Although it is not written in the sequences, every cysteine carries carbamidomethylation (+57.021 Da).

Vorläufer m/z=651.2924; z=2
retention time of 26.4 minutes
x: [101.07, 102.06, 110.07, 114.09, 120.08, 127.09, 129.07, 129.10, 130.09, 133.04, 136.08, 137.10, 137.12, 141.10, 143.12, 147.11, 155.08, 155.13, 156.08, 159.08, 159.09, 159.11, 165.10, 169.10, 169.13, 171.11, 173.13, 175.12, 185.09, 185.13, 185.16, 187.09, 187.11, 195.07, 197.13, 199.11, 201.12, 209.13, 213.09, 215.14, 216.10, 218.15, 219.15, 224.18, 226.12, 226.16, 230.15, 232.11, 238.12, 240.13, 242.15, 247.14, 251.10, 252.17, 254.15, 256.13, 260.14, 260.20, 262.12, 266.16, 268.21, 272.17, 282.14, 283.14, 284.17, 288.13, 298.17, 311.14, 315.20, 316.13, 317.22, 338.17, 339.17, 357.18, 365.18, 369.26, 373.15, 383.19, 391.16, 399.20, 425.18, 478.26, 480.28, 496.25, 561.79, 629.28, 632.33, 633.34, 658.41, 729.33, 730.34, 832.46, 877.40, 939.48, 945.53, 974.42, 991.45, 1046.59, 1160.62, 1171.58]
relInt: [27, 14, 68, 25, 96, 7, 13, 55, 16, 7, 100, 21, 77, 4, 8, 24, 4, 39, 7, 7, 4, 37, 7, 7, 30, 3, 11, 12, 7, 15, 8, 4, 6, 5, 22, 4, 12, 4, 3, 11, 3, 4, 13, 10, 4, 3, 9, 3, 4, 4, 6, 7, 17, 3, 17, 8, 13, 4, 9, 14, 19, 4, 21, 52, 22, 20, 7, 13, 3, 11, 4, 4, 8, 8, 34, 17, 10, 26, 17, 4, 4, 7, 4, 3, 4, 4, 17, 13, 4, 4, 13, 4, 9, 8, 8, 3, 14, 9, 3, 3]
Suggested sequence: YFNFTTEDHK
Conf.: 0.99
PTMs: none; Chemical formula: C60H80N14O19; Theoretical neutral mass: 1300.5724 Da; Precursor error: -1.7 ppm; Intensity explained: 37%; Bond coverage: 7 of 9; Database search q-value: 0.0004; From protein: Protection of telomeres protein 1 (POT1, Q9NUX5); Position in protein: 122-131; Taxon: Homo sapiens; Neutral mass: 1300.570 Da; Order not fixed by the main ion series: Y1-F2, T6-E7
Peaks accounted for: 136.08 -> imm(Y), 120.08 -> imm(F), 110.07 -> imm(H), 129.10 -> y1-H2O, 283.14 -> a2, 147.11 -> y1, 284.17 -> y2, 130.09 -> y1-NH3, 991.45 -> y8, 102.06 -> imm(E), 266.16 -> y2-H2O, 730.34 -> y6, 311.14 -> b2, 877.40 -> y7, 629.28 -> y5, 425.18 -> b3, 399.20 -> y3, 974.42 -> y8-NH3

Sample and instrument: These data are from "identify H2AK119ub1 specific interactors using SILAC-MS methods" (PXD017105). Species sampled: Homo sapiens. Sample details: strain: HEK293T; material: nuclear extract pull-down; extract: mononucleosome pull-down, in-gel digest; bait: H2AK119ub1 mononucleosome and unmodified H2A mononucleosome mixed. Protease for the digest: trypsin. The instrument was Q Exactive, and the fragmentation method was HCD.